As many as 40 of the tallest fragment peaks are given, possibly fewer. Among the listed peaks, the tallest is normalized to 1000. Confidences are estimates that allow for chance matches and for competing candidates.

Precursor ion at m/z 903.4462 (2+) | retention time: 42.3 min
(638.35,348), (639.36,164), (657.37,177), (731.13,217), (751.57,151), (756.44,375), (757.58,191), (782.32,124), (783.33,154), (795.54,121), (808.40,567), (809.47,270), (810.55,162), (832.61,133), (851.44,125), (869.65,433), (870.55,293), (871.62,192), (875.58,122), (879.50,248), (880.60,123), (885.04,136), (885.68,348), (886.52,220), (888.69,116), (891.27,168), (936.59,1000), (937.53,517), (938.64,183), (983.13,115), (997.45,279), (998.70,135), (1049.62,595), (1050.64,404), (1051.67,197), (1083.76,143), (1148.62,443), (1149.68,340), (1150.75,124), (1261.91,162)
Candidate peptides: {"TGDAAQIVIGAGINM[Oxidation]AMR as its M+1 isotope": 0.90}
Chemical formula: C74H129N23O25S2
Peaks accounted for:
y(5) 638.35
b(7) 657.37
y(14)²⁺ 731.13
b(8) 756.44
b(8) isotope 757.58
y(7) 808.40
y(7) isotope 809.47
b(9)-H2O 851.44
b(9) 869.65
b(9) isotope 870.55
y(8) 879.50
y(8) isotope 880.60
y(9) 936.59
y(9) isotope 937.53
b(11) 997.45
y(10) 1049.62
y(10) isotope 1050.64
y(11) 1148.62
y(11) isotope 1149.68

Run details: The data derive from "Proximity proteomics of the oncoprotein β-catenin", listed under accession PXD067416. Biological source: Homo sapiens. Experimental condition: strain: HEK293T; material: cells, streptavidin pull-down of biotinylated proteins; genotype: BioID-CTNNB1 fusion, transient; treatment: biotin; dose: 50 µM biotin; time: 18 h biotin labelling; medium: DMEM with 10% fetal bovine serum. The enzyme used for digestion was trypsin. Peptides were fragmented with CID and the spectra were recorded on LTQ Orbitrap Velos. MS2 resolution: low (0.5 m/z tolerance).